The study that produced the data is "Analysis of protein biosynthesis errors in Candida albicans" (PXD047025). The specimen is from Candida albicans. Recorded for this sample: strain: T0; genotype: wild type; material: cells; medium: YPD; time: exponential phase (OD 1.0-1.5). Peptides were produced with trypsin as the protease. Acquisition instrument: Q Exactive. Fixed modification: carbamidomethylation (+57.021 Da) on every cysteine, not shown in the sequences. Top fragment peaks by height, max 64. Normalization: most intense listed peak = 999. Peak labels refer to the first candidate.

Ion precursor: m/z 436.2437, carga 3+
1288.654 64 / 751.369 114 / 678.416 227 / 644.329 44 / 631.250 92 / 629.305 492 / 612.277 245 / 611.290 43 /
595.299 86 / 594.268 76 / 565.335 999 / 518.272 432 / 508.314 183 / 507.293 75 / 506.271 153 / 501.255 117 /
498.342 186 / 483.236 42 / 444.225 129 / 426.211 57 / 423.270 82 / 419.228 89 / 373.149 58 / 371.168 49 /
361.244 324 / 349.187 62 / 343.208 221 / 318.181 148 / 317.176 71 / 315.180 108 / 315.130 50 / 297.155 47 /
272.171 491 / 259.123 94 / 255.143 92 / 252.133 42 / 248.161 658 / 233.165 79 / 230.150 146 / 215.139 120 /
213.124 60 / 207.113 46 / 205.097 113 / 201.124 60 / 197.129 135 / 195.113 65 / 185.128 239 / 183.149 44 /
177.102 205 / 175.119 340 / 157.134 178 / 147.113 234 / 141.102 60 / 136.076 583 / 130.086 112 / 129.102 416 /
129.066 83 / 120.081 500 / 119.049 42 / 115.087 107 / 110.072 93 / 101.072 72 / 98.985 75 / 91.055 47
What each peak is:
101.07  imm(Q)
120.08  imm(F)
129.10  y1-H2O
130.09  y1-NH3
147.11  y1
177.10  int. GF-CO
197.13  int. IT-H2O
205.10  int. GF
215.14  int. IT
230.15  y2-H2O
248.16  y2
315.13  int. EGQ
315.18  b2
318.18  int. IGF
361.24  y3
373.15  int. WEG
419.23  int. GFIT
426.21  b3-H2O
444.23  b3
483.24  b4-H2O
508.31  y4
565.34  y5
611.29  b5-H2O
612.28  b5-NH3
629.31  b5
678.42  y6
Possible peptides:
* KWEGQIGFITK (0.99)
Cleavages seen: 8 of 10; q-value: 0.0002; Protein: NADH-cytochrome b5 reductase 2 (MCR1, Q59M70); Location: 233-243; Protein's organism: Candida albicans; Residues whose order the peaks leave open: K1-W2, G4-Q5